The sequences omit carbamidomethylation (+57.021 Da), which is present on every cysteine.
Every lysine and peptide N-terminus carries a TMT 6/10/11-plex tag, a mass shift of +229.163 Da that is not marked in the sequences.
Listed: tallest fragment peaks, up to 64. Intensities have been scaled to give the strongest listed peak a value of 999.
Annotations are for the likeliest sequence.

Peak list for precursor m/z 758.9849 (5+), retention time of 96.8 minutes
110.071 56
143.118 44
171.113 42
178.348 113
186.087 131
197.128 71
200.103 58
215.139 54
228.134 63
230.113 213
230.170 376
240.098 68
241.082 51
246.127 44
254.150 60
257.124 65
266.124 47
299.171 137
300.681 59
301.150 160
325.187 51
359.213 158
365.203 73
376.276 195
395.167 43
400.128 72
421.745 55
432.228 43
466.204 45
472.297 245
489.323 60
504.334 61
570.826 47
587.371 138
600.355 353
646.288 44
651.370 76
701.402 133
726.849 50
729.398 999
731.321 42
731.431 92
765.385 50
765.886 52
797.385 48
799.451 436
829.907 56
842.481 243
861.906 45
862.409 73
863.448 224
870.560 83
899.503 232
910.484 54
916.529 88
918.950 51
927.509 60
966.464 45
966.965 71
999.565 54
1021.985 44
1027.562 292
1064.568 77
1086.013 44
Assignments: {"H immonium": 110.07, "int(LG-CO)": 143.12, "int(LG)": 171.11, "int(GQ)": 186.09, "int(LT-H2O)": 197.13, "int(QA)": 200.10, "int(LT)": 215.14, "int(VQ)": 228.13, "int(TQ)": 230.11, "tag ion": 230.17, "int(QQ)": 257.12, "int(HQ)": 266.12, "int(LGQ)": 299.17, "int(TQA)": 301.15, "b1": 359.21, "y1": 376.28, "int(EHQ)": 395.17, "y5^2": 432.23, "b2": 472.30, "y2": 504.33, "y3-CH4SO": 587.37, "b3": 600.36, "y3": 651.37, "a4": 701.40, "b4": 729.40, "y12-CH4SO^2": 765.39, "y12-CH4SO^2 iso1": 765.89, "y12^2": 797.39, "y5-CH4SO": 799.45, "y13-CH4SO^2": 829.91, "b5": 842.48, "y13^2": 861.91, "y13^2 iso1": 862.41, "y5": 863.45, "b6": 899.50, "y6-CH4SO": 927.51, "a7": 999.57, "b7": 1027.56, "y7-CH4SO": 1064.57}
Interpretation: EIQELGQLTQAVQQCIEAAGHEHQPDM(+15.99)QK
Certainty: probable, 90%
Explained intensity: 80%
Backbone bonds with an ion: 13 of 28
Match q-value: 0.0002
Protein match: Vacuolar protein sorting-associated protein 16 homolog (VPS16, Q9H269)
Location: 369-397
Taxon: Homo sapiens
Neutral mass: 3789.888 Da
Residues the ladder does not order: L8-I16, A18-Q24, P25-D26

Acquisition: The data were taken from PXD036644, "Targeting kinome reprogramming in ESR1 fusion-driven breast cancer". Organisms in this study: Homo sapiens and Mus musculus. Sample details: material: patient-derived xenograft tumor; clinical group: ER-positive breast cancer; fraction: 04. Protein digestion was performed with trypsin. Note that the data were acquired on LTQ Orbitrap with HCD fragmentation.